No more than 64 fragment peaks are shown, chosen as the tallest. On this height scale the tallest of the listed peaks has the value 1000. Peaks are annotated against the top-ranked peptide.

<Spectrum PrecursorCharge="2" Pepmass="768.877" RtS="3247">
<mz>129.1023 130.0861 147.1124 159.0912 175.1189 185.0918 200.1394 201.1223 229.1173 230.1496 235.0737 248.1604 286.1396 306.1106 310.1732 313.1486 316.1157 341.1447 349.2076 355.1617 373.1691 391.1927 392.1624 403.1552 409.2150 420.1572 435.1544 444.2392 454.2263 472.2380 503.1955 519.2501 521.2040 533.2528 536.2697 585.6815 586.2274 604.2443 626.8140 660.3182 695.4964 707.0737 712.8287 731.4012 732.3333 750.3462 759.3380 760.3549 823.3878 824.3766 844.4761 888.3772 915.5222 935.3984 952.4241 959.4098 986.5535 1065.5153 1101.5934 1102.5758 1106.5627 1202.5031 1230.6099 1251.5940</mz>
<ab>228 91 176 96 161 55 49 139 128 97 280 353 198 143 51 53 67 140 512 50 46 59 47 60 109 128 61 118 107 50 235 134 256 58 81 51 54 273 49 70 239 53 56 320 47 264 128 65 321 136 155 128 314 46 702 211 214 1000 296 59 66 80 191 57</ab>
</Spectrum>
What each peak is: y1 175.1189, y3 409.2150, y5 660.3182, y6 823.3878, y7 952.4241, y8 1065.5153, y8²⁺ 533.2528, y10 1251.5940, b3 286.1396, b4 373.1691, b5 472.2380, y7-NH3 935.3984, b4-H2O 355.1617, b5-H2O 454.2263, prec-NH3²⁺ 760.3549
Candidate: LGDSVIEYNHSFR
Confidence in the match: 99%
Formula: C68H101N19O22
Share of listed intensity explained: 30%
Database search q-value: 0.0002
Source protein: Dynein axonemal heavy chain 7 (Dhc36C, A0A6H2EJG3)
Neutral mass: 1535.739 Da

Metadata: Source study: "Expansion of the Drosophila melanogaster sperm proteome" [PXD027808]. The sample originates from Drosophila melanogaster. Recorded for this sample: strain: w1118; material: sperm from seminal vesicles; time: 7 days old; medium: cornmeal medium. Protease for the digest: trypsin. MS/MS acquired on Q Exactive.